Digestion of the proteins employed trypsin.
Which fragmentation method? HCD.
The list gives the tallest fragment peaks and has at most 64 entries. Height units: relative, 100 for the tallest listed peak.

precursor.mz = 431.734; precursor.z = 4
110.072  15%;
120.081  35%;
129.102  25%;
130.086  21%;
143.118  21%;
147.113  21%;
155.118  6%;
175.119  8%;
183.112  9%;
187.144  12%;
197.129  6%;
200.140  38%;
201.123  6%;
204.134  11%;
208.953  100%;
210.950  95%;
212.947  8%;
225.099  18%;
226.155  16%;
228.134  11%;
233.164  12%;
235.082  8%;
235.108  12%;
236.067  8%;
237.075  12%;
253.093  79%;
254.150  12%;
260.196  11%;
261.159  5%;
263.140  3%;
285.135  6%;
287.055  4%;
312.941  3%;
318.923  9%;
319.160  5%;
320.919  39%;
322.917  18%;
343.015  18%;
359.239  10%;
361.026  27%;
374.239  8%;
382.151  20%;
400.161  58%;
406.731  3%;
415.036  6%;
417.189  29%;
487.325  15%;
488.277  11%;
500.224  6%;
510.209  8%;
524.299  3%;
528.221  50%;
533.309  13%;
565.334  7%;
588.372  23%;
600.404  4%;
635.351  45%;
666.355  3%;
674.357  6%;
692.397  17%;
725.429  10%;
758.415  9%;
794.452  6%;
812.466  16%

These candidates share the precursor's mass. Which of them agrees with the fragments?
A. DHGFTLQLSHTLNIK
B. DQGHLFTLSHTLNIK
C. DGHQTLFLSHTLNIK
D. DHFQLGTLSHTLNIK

Answer: D (DHFQLGTLSHTLNIK). Totals of matched b and y ions: 9 for A, 8 for B, 8 for C and 11 for D.

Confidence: near certain, 99%
Peak annotations: 110.07 H immonium, 120.08 F immonium, 129.10 y1-H2O, 130.09 y1-NH3, 147.11 y1, 225.10 a2, 235.08 b2-H2O, 253.09 b2, 260.20 y2, 374.24 y3, 382.15 b3-H2O, 400.16 b3, 406.73 y7²⁺, 487.33 y4, 500.22 a4, 510.21 b4-H2O, 528.22 b4, 533.31 y10-H2O²⁺, 588.37 y5, 725.43 y6, 794.45 y7-H2O, 812.47 y7